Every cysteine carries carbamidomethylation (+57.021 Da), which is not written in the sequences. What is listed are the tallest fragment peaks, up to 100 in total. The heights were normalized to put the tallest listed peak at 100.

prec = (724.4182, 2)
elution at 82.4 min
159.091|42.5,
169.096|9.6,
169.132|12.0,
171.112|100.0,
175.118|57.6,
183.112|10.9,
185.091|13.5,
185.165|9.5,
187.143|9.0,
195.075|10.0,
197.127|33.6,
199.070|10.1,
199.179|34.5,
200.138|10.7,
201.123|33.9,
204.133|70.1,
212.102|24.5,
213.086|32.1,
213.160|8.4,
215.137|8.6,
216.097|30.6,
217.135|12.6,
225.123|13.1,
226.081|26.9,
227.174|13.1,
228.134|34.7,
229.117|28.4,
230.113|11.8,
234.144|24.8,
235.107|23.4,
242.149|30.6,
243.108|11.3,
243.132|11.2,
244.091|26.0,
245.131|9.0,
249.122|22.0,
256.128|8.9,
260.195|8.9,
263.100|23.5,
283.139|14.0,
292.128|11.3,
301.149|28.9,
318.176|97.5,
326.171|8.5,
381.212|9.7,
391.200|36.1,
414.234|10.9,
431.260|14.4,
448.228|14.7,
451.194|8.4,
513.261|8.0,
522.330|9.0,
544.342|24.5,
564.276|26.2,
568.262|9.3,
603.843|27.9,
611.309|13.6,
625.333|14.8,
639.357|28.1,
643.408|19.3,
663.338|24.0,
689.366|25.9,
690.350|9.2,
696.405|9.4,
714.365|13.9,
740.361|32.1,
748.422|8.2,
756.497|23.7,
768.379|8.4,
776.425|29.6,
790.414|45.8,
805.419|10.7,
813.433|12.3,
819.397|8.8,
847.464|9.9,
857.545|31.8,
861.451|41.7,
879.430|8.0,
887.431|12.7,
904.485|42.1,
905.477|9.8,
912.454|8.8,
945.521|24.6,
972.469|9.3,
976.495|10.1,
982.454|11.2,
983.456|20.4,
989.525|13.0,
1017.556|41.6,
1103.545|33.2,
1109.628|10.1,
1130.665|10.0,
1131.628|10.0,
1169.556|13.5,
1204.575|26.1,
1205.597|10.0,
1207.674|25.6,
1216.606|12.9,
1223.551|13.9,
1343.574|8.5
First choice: GLAPDHTLVLINGK
Assignment confidence: 0.99
Modified residues: none
Matched intensity: 29%
Bond coverage: 10 of 13
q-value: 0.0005
Interpreted peaks:
b2: 171.112
y3: 318.176
y2: 204.133
b9: 904.485
y8: 857.545
b3: 242.149
y3-NH3: 301.149
y12(2+): 639.357
y11(2+): 603.843
internal PDHTL: 564.276
y5: 544.342
y7: 756.497
y6: 643.408
y4: 431.260
y4-NH3: 414.234
b8: 805.419
y10: 1109.628
internal PDHT: 451.194

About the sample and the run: Cleaved with trypsin. The instrument in this experiment was Q Exactive; ions were fragmented by HCD.